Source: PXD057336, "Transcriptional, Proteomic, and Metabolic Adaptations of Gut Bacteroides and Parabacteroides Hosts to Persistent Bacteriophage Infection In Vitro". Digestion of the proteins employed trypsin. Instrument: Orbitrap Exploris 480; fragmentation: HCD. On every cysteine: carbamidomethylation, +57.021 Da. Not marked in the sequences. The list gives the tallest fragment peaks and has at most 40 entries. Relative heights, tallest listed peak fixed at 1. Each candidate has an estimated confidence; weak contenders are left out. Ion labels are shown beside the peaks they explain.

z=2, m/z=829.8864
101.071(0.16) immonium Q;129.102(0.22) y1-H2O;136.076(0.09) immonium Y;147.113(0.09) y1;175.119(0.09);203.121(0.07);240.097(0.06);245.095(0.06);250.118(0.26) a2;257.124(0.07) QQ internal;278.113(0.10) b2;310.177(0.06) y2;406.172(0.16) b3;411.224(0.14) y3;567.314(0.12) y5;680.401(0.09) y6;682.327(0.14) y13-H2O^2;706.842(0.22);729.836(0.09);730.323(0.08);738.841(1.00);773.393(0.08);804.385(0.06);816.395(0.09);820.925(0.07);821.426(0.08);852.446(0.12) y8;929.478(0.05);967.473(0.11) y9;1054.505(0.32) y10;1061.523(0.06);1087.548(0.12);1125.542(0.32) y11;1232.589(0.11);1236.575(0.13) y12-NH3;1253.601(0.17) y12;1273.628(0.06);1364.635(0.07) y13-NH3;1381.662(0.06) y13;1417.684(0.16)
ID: NYQQASDGDLGVTYK (0.99)
Mods: none
Monoisotopic mass: 1657.7584 Da
Intensity explained: 54%
Bond coverage: 11 of 14
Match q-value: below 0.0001
Residues whose order the peaks leave open: N1-Y2, G8-D9, G11-V12
Probably co-isolated: LKGSWGTLGNQNLDR [z=2] - 175.119 [y1], 816.395 [y7], 929.478 [y8], 1087.548 [y10], 1273.628 [y11], 1417.684 [y13]